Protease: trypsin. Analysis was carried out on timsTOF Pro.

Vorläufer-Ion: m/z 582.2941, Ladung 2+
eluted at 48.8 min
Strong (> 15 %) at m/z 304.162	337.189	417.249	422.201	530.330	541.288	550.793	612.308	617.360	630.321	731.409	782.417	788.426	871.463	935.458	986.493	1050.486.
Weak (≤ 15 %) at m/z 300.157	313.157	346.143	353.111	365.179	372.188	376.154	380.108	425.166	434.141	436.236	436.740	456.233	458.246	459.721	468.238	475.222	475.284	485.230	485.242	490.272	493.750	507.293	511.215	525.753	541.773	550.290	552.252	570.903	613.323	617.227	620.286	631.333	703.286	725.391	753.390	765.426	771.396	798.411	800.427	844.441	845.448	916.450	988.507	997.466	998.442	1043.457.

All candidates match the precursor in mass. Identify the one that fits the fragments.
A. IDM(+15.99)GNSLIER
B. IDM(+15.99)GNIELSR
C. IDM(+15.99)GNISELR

A - IDM(+15.99)GNSLIER.

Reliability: 99%
Peaks accounted for: y2 304.162, y3 417.249, y4 530.330, y5 617.360, y6 731.409, y7 788.426, y8 935.458, y8^2+ 468.238, y9 1050.486, y9^2+ 525.753, b3 376.154, y7-17 771.396, y8-64 871.463, y8-64^2+ 436.236, y8-17^2+ 459.721, y9-64 986.493, y9-64^2+ 493.750, b6-17 617.227, p-64^2+ 550.290, int GNSL 372.188